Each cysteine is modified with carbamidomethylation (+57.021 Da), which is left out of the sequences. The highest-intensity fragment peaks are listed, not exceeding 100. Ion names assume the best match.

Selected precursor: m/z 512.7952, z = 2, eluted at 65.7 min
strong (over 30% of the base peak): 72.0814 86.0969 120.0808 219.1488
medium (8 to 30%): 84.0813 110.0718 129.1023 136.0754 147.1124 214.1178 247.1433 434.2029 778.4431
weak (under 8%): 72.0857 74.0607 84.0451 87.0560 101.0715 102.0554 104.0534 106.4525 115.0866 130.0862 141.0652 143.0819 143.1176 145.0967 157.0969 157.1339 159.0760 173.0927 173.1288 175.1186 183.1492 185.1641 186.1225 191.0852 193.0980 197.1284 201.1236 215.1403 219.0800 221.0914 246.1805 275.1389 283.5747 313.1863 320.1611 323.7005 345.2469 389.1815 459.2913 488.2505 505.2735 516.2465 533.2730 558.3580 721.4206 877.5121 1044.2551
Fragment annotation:
- 147.1124: y1 +K
- 246.1805: y2 +V
- 345.2469: y3 +V
- 459.2913: y4 +N
- 558.3580: y5 +V
- 721.4206: y6 +Y
- 778.4431: y7 +G
- 877.5121: y8 +V
- 247.1433: b2 +FV
- 129.1023: y1-H2O
- 130.0862: y1-NH3
- 219.1488: a2
- 157.0969: internal VG
- 186.1225: internal VN-CO
- 193.0980: internal GY-CO
- 214.1178: internal VN
- 221.0914: internal GY
- 313.1863: internal VNV
- 320.1611: internal VGY
- 434.2029: internal GYVN
- 72.0814: V immonium
- 84.0813: K-NH3 immonium
- 87.0560: N immonium
- 120.0808: F immonium
- 136.0754: Y immonium
Candidates, best first:
  FVGYVNVVK - 0.99
Modified residues: none; Chemical formula: C50H77N11O12; Error: +0.5 ppm; Explained intensity: 74%; Bond coverage: 8 of 8

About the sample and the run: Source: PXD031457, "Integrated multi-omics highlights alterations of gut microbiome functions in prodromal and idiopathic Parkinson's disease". Recorded for this sample: organism: human gut metagenome; material: feces. Peptides were generated by digestion with trypsin. What were the spectra measured on? Q Exactive HF.